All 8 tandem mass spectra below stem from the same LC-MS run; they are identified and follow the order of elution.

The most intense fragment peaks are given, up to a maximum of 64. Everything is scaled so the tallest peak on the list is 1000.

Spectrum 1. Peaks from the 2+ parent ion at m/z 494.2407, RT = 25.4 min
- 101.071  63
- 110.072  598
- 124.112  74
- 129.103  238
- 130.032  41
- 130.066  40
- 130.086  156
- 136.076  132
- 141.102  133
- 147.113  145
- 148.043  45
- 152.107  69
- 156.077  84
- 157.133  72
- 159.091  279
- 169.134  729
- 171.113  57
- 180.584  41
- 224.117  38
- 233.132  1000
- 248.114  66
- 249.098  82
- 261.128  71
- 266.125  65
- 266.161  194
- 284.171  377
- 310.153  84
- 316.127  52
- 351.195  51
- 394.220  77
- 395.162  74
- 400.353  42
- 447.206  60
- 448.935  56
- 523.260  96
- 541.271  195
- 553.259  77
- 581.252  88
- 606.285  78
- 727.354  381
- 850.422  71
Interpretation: M(ox)IWEQHK
Confidence: 99%
Order not shown by the fragments: M1-I2, E4-Q5
Assigned peaks:
a2 233.132
imm. H 110.072
y5 727.354
y2 284.171
imm. W 159.091
y1-H2O 129.103
y4 541.271
y2-H2O 266.161
y1-NH3 130.086
y1 147.113
y4-H2O 523.260
y3-H2O 394.220
b2 261.128
int. QH 266.125
imm. Q 101.071
b3 447.206
int. WE 316.127

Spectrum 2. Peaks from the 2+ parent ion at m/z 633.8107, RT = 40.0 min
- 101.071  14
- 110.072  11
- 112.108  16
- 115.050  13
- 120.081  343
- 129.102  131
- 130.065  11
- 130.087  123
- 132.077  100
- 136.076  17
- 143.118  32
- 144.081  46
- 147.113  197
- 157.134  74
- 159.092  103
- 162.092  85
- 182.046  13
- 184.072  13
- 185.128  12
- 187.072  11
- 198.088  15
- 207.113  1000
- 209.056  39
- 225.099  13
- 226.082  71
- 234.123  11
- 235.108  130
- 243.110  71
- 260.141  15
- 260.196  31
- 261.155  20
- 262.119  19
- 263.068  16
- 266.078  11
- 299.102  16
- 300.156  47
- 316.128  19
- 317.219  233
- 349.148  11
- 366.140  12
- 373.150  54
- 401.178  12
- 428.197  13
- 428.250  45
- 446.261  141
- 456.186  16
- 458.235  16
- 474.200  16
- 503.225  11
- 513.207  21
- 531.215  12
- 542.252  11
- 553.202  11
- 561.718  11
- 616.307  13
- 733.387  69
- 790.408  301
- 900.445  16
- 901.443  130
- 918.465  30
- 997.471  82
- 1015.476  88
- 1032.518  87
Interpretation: SFNQGTWEGIK
Confidence: 99%
Order not shown by the fragments: S1-F2, T6-W7
Assigned peaks:
a2 207.113
imm. F 120.081
y7 790.408
y3 317.219
y1 147.113
y4 446.261
y1-H2O 129.102
b2 235.108
y8-NH3 901.443
y1-NH3 130.087
imm. W 159.092
y9-NH3 1015.476
y9 1032.518
int. NQ 243.110
y6 733.387
int. WEG 373.150
int. EGI 300.156
y4-H2O 428.250
y2 260.196
y8 918.465
int. WE 316.128
int. FN 262.119
int. GTWE 474.200
imm. Q 101.071
int. NQGT 401.178
b3 349.148
int. EG 187.072
int. FN-CO 234.123

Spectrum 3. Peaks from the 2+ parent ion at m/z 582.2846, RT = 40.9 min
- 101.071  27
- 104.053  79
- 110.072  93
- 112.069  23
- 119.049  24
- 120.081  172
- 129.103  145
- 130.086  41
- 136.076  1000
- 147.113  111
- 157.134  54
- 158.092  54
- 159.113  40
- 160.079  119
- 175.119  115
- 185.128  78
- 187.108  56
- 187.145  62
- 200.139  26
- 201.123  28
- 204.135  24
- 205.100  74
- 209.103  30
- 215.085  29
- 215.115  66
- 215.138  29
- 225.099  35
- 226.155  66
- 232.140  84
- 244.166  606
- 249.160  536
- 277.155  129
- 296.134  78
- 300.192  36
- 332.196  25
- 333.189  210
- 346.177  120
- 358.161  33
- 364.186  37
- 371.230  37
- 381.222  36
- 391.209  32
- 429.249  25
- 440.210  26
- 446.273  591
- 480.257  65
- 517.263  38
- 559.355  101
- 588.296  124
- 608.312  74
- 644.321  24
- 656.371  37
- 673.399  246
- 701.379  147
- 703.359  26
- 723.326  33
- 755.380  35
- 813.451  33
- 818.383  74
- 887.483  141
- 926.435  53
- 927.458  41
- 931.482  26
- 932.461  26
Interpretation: MTLDELEQGK
Confidence: 90%
Order not shown by the fragments: M1-T2, E5-E7
Assigned peaks:
y1-H2O 129.103
b3 346.177
y1 147.113
imm. M 104.053
y7 818.383
a2 205.100
y2-NH3 187.108
y1-NH3 130.086
b2-H2O 215.085
imm. Q 101.071
y8 931.482
y6 703.359
y3 332.196
y2 204.135
Likely interfering peptide: IASHAQFNGM(ox)NLLTGR [z=3] - y1 175.119, b2 185.128, y2 232.140, y3 333.189, y4 446.273, b5 480.257, y5 559.355, b6 608.312, y6 673.399, b7 755.380

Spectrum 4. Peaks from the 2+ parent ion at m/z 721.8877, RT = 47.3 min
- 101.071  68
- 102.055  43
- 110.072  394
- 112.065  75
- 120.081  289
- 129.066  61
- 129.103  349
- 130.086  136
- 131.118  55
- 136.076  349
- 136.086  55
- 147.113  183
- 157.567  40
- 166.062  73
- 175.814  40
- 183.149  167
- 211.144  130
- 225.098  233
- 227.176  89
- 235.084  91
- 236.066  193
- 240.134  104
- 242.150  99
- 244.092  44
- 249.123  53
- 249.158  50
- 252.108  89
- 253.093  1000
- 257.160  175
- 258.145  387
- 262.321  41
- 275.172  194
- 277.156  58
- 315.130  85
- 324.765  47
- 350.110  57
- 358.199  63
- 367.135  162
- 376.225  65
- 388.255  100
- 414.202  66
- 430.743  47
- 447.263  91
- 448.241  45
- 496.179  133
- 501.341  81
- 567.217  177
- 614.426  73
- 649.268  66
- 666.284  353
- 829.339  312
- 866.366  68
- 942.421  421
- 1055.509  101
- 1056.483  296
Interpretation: DHNEAVYLILQK
Confidence: 99%
Order not shown by the fragments: D1-H2
Assigned peaks:
b2 253.093
b8 942.421
imm. H 110.072
y2-NH3 258.145
b6 666.284
imm. Y 136.076
y1-H2O 129.103
b7 829.339
a2 225.098
y2 275.172
y1 147.113
b5 567.217
y2-H2O 257.160
b3 367.135
y1-NH3 130.086
b4 496.179
b9 1055.509
y3 388.255
int. LQ 242.150
b2-H2O 235.084
int. AVYL 447.263
int. HN 252.108
int. LI 227.176
int. NEA 315.130
y4 501.341
y5 614.426
imm. Q 101.071
int. VYL 376.225
int. YL 277.156
b3-NH3 350.110
int. YL-CO 249.158
int. NE 244.092
imm. E 102.055

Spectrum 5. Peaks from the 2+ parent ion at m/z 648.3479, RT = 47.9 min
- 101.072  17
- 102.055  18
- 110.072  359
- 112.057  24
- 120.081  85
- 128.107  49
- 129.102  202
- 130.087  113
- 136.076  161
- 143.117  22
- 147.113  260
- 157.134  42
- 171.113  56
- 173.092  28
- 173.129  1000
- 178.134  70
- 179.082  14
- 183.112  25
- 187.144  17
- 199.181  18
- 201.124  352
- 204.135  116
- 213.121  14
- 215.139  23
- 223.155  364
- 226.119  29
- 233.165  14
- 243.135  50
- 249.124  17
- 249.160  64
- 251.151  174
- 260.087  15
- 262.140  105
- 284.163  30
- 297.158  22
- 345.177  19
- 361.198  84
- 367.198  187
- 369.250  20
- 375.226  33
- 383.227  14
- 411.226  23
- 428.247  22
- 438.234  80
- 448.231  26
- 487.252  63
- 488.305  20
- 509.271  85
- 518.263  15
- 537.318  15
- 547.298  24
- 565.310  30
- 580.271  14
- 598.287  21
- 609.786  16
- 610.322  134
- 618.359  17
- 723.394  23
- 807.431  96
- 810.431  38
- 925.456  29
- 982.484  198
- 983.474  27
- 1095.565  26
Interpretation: SIIGDSLTAAYGK
Confidence: 99%
Order not shown by the fragments: S1-I2
Assigned peaks:
a2 173.129
b2 201.124
y1 147.113
y1-H2O 129.102
y10 982.484
y3 367.198
imm. Y 136.076
y6 610.322
y2 204.135
y1-NH3 130.087
y5 509.271
y4 438.234
int. IG 171.113
y8 810.431
y9 925.456
int. TA 173.092
y11 1095.565
b2-H2O 183.112
int. LT 215.139
y7 723.394
int. IG-CO 143.117
int. LT-CO 187.144
int. GDS 260.087
Likely interfering peptide: HIQSVIEILDK [z=2] - b2 251.151, y2 262.140, y3 375.226, y4 488.305, b5 565.310, b7 807.431

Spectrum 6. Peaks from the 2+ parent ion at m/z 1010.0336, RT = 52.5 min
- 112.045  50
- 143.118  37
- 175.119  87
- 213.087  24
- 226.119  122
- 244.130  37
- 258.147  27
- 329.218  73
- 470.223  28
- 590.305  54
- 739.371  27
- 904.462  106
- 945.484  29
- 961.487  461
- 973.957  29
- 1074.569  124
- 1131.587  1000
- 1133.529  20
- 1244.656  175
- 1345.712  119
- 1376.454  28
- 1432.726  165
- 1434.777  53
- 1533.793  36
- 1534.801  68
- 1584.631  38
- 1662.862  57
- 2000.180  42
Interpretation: VSGIETSTIGIGGGTVAAC(cam)LR
Confidence: 99%
Order not shown by the fragments: V1-G3, T6-S7, G13-V16, A17-L20
Assigned peaks:
y12 1131.587
y10 961.487
y13 1244.656
y11 1074.569
b3-H2O 226.119
y14 1345.712
y9 904.462
y1 175.119
y17 1662.862
y5 590.305
b3 244.130
y16 1533.793
b10 945.484

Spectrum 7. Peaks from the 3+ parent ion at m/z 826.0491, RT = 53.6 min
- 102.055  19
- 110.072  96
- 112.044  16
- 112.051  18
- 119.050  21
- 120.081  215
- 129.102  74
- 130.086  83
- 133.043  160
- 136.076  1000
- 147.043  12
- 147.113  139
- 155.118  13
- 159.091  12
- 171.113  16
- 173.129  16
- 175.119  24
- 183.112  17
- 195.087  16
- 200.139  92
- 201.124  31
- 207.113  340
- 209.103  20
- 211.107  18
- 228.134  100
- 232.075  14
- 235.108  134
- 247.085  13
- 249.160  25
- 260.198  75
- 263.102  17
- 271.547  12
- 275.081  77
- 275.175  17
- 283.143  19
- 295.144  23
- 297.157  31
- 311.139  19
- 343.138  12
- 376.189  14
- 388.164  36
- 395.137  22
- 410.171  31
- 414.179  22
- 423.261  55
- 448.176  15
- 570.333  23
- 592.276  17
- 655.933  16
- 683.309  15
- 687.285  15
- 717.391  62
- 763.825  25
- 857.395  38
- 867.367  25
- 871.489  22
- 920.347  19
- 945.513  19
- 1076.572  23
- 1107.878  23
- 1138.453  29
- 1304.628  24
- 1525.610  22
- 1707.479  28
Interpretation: YAC(cam)NLAAHGTNNEDIDFFYIK
Confidence: 90%
Order not shown by the fragments: Y1-A2, N4-D14, I15-D16
Assigned peaks:
imm. Y 136.076
a2 207.113
imm. F 120.081
imm. C(cam) 133.043
y1 147.113
b2 235.108
int. NL 228.134
imm. H 110.072
int. NL-CO 200.139
y1-NH3 130.086
int. C(cam)N 275.081
y2 260.198
y1-H2O 129.102
y5 717.391
y3 423.261
int. C(cam)NL 388.164
int. DFF 410.171
int. FF 295.144
y4 570.333
b3 395.137
int. AH 209.103
int. FY 311.139
y7 945.513
int. FY-CO 283.143
imm. E 102.055
int. DF 263.102
int. HG 195.087
int. AC(cam) 232.075
int. IDF 376.189
int. C(cam)N-CO 247.085

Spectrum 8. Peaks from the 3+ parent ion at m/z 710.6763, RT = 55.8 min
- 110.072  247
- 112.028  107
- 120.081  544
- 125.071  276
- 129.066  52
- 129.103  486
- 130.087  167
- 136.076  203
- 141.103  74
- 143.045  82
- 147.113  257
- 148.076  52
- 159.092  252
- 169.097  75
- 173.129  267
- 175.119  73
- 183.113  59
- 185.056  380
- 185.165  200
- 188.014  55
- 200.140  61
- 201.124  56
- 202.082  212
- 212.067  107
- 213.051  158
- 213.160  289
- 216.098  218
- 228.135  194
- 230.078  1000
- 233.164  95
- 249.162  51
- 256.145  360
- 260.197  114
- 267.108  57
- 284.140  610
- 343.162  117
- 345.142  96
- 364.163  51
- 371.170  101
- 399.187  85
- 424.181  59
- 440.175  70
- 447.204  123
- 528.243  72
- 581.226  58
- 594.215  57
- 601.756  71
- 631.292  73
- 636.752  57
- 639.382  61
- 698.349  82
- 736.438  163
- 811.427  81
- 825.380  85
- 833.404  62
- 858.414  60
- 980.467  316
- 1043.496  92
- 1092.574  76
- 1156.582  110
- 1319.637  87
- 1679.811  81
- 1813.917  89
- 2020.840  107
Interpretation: DNINAPWYLM(ox)C(cam)PHEILK
Confidence: 99%
Order not shown by the fragments: D1-N2, N4-A5, P6-W7, M10-C11, H13-I15
Assigned peaks:
b2 230.078
y1-H2O 129.103
y1 147.113
imm. W 159.092
imm. H 110.072
a2 202.082
imm. Y 136.076
y1-NH3 130.087
y6 736.438
b2-NH3 213.051
int. PWY 447.204
b3 343.162
y2 260.197
y9 1156.582
b2-H2O 212.067
y8 1043.496
y10 1319.637
b5 528.243
b4-NH3 440.175
y5 639.382
int. PHE 364.163

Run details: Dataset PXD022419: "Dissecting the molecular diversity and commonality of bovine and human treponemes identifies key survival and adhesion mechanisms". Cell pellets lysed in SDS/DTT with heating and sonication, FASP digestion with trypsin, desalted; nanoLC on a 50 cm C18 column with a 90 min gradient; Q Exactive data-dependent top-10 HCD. Cleaved with trypsin. Acquisition instrument: Q Exactive.